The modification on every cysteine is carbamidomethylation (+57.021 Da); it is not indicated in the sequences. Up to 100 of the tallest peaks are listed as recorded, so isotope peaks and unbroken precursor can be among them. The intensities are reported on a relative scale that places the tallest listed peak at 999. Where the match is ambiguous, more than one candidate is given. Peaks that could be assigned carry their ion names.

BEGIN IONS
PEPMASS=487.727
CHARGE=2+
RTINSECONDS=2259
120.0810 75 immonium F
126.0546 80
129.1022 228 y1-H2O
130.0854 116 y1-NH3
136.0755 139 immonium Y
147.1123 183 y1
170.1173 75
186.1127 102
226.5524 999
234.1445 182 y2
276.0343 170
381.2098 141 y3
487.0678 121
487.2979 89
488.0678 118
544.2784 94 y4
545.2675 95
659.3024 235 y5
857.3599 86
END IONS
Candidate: ESVDYFSK (prob. 99%)
Formula: C44H63N9O16 | Share of listed intensity explained: 42% | Bonds covered: 5 of 7 | Protein: pullulanase (Ferpe_1793, H9UEA3) | Residues: 306-313 | Organism: Fervidobacterium pennivorans | Order not shown by the fragments: E1-V3

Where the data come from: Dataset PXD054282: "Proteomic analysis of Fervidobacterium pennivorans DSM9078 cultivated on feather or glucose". The biological source of the sample is Fervidobacterium pennivorans DSM 9078. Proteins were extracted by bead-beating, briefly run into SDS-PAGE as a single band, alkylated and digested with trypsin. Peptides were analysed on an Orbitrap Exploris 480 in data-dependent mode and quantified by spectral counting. Proteins were subjected to digestion with trypsin. Run on Orbitrap Exploris 480.